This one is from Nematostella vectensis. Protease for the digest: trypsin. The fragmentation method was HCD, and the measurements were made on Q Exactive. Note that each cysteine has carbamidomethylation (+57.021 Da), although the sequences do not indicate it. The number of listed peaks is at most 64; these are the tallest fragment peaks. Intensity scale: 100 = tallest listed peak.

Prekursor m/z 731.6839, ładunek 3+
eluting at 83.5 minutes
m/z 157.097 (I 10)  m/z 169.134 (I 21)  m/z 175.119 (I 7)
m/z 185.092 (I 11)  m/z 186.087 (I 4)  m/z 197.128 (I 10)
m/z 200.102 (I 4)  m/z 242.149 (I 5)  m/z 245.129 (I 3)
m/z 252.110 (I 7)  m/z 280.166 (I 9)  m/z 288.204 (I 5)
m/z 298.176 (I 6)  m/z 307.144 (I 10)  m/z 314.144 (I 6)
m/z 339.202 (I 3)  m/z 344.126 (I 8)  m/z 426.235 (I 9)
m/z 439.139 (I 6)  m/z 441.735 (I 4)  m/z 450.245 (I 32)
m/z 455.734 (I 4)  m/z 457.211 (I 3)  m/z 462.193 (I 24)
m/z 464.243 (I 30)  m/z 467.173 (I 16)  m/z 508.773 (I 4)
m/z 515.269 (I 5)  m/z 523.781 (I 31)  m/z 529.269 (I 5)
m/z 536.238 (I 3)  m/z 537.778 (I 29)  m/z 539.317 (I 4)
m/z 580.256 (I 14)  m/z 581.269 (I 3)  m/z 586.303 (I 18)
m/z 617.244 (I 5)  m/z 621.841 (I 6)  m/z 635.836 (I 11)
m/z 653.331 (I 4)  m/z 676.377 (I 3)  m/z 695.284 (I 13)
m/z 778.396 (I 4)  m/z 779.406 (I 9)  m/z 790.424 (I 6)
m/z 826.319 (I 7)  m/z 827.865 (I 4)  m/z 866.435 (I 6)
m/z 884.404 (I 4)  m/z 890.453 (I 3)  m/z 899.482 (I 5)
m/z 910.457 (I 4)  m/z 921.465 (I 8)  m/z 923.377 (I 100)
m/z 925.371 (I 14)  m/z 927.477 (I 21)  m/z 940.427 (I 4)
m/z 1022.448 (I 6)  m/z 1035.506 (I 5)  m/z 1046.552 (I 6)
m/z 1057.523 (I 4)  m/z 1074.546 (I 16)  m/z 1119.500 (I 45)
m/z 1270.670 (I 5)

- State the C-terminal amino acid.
  The residue is lysine (K).

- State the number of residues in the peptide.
  It has 18 residues.

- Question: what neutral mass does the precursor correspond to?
  By the relation M = (m/z − 1.00728) × 3, M is 2192.030 Da.

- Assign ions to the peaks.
  923.377 = y7, 1119.500 = y9, 464.243 = b8++, 537.778 = b9++, 462.193 = y7++, 927.477 = b8, 169.134 = int. PV-CO, 586.303 = b10++, 1074.546 = b9, 467.173 = y3, 580.256 = y4, 695.284 = y5, 635.836 = b11++, 185.092 = b2, 157.097 = a2, 307.144 = y2, 197.128 = int. PV, 426.235 = b4, 280.166 = b3-H2O, 344.126 = int. PMD, 826.319 = y6, 252.110 = int. HN, 790.424 = b7, 298.176 = b3, 1022.448 = y8, 1046.552 = a9, 899.482 = a8, 242.149 = int. LQ, 617.244 = int. PMDLC, 1270.670 = b11, 529.269 = b9-NH3++, 1057.523 = b9-NH3, 884.404 = y14++, 539.317 = b5, 827.865 = y13++, 910.457 = b8-NH3, 653.331 = int. PVPMDL, 455.734 = b8-NH3++, 536.238 = int. HNHF, 457.211 = int. PMDL, 245.129 = int. FP, 676.377 = b6, 339.202 = int. PLQ

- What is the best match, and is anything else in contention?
  SPLQIHNHFPVPMDLCCK
Estimated confidence: confident, 99%

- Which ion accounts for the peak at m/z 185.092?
  m/z 185.092 is b2: the first 2 residues (SP), charge 1+.